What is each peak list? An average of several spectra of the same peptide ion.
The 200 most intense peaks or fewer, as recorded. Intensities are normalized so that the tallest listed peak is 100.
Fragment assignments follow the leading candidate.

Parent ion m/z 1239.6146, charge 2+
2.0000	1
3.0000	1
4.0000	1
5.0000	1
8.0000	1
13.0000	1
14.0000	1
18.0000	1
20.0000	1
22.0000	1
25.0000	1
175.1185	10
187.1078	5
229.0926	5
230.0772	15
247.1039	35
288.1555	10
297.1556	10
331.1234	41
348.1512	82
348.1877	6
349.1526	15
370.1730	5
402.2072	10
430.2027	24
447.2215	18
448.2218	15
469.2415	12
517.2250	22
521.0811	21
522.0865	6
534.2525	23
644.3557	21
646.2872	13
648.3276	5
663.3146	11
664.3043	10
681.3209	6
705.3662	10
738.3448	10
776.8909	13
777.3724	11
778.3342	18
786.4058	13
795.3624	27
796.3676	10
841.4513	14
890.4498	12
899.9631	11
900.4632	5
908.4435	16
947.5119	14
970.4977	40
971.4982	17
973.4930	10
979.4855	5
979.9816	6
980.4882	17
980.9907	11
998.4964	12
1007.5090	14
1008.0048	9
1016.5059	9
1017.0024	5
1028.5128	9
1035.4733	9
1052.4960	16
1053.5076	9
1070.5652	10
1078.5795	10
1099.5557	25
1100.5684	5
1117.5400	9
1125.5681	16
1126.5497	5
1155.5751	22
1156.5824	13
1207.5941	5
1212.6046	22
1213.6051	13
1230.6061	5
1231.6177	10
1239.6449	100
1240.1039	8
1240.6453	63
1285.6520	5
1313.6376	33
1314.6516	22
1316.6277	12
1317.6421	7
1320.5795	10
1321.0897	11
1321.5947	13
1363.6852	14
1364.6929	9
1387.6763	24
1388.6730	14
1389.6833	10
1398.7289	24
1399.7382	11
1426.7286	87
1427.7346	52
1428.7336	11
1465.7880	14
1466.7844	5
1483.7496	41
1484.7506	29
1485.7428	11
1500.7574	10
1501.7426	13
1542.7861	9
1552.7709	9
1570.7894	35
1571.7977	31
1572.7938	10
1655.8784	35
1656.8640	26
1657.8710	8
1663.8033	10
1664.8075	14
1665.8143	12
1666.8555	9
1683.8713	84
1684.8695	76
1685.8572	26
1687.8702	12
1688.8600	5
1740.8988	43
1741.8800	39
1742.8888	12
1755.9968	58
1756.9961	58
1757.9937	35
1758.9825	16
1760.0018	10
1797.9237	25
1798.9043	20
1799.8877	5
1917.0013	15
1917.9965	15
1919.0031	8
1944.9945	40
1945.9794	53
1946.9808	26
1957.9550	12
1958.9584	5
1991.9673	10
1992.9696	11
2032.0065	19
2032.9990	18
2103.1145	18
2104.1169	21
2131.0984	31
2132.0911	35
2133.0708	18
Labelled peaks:
- 1426.7286: b16+
- 1683.8713: b19+
- 348.1512: y3+
- 1684.8695: b19+ iso1
- 1945.9794: b22+ iso1
- 1427.7346: b16+ iso1
- 1740.8988: b20+
- 331.1234: y3-NH3+
- 1483.7496: b17+
- 970.4977: b10+
- 1944.9945: b22+
- 1741.8800: b20+ iso1
- 1570.7894: b18+
- 2132.0911: b24+ iso1
- 247.1039: y2+
- 1655.8784: a19+
- 1313.6376: b15+
- 1571.7977: b18+ iso1
- 2131.0984: b24+
- 1484.7506: b17+ iso1
- 795.3624: y8+
- 1656.8640: a19+ iso1
- 1685.8572: b19+ iso2
- 1946.9808: b22+ iso2
- 1797.9237: b21+
- 1398.7289: a16+
- 430.2027: y4-NH3+
- 534.2525: y5+
- 1314.6516: b15+ iso1
- 517.2250: y5-NH3+
- 1155.5751: b13+
- 1212.6046: b14+
- 1798.9043: b21+ iso1
- 2032.0065: b23+
- 2032.9990: b23+ iso1
- 2133.0708: b24+ iso2
- 447.2215: y4+
- 778.3342: y8-NH3+
- 971.4982: b10+ iso1
- 1052.4960: y11+
- 908.4435: y9+
- 1917.0013: a22+
- 230.0772: y2-NH3+
- 349.1526: int GGFS
- 1917.9965: a22+ iso1
- 1007.5090: b23-H2O++
- 841.4513: b9+
- 776.8909: b18-H2O++
- 1213.6051: b14+ iso1
- 1156.5824: b13+ iso1
- 469.2415: b6-H2O+
- 1742.8888: b20+ iso2
- 890.4498: y9-H2O+
- 663.3146: y6-H2O+
- 1485.7428: b17+ iso2
- 1428.7336: b16+ iso2
- 1992.9696: y21+ iso1
- 1399.7382: a16+ iso1
- 796.3676: y8+ iso1
- 664.3043: y6-NH3+
- 1991.9673: y21+
- 288.1555: int SVT
- 738.3448: y7+
- 705.3662: b16-NH3++
- 1572.7938: b18+ iso2
- 1552.7709: b18-H2O+
- 1666.8555: b19-NH3+
- 1016.5059: b23++
- 1008.0048: b23-H2O++ iso1
- 1035.4733: y11-NH3+
- 1542.7861: a18+
- 1053.5076: y11+ iso1
- 1919.0031: a22+ iso2
- 1657.8710: a19+ iso2
- 681.3209: y6+
- 1285.6520: a15+
- 229.0926: y2-H2O+
- 1230.6061: prec-H2O++
- 648.3276: b15-H2O++
- 187.1078: int SV
- 370.1730: b5-H2O+
- 1017.0024: b23++ iso1
- 1799.8877: b21+ iso2
Call: AGSATVRPTEGAGGTLGSLGGFSVTNN [almost certain, 99%]
Mods: none | Bonds covered: 16 of 26 | Source protein: Outer membrane protein W (ompW, P0A915) | Taxon: Escherichia coli | Order not fixed by the main ion series: A1-V6, R7-T9, G11-G13

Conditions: Biological source: Escherichia coli. Fragment ions were generated by HCD.